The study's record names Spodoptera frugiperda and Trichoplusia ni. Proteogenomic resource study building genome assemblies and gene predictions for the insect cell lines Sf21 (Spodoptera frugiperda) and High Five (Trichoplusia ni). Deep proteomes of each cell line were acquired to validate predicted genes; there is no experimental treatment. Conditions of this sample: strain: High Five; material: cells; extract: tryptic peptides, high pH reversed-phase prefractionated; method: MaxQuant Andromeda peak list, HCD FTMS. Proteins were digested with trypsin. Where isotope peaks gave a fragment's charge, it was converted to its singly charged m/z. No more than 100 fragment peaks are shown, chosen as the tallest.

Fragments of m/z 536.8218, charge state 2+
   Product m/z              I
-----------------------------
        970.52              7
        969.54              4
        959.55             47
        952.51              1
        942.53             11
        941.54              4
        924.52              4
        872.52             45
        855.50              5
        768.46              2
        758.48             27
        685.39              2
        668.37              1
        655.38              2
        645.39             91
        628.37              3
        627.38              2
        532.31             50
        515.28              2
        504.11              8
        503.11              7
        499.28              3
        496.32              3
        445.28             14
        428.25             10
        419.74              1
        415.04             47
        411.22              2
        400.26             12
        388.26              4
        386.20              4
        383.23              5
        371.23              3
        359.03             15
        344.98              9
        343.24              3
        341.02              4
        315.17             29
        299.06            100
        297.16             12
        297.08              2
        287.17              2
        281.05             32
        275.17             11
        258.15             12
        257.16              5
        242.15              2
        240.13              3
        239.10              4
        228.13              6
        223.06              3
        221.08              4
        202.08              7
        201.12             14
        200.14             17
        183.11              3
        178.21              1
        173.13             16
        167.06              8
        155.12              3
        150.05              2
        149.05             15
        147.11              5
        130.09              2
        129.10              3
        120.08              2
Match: LSNILSGLQK, secure
Modified residues: none
Formula: C47H85N13O15
Mass error: +0.2 ppm
Share of listed intensity explained: 61%
Bond coverage: 9 of 9
From protein: oligopeptidase A (LOC113498031, A0A7E5VZF6)
Position in protein: 190-199
Measured neutral mass: 1071.629 Da
Assignments: y1-H2O = 129.10; y1-NH3 = 130.09; y1 = 147.11; a2 = 173.13; b2-H2O = 183.11; internal NI-CO = 200.14; b2 = 201.12; internal SN = 202.08; internal NI = 228.13; internal LQ = 242.15; y2-H2O = 257.16; y2-NH3 = 258.15; y2 = 275.17; a3 = 287.17; b3-H2O = 297.16; b3 = 315.17; y3-NH3 = 371.23; internal SGLQ = 386.20; y3 = 388.26; a4 = 400.26; b4-NH3 = 411.22; b4 = 428.25; y4 = 445.28; y5-NH3 = 515.28; y5 = 532.31; y6-H2O = 627.38; b6 = 628.37; y6 = 645.39; b7-NH3 = 668.37; b7 = 685.39; y7 = 758.48; y8-NH3 = 855.50; y8 = 872.52; y9-H2O = 941.54; y9-NH3 = 942.53; y9 = 959.55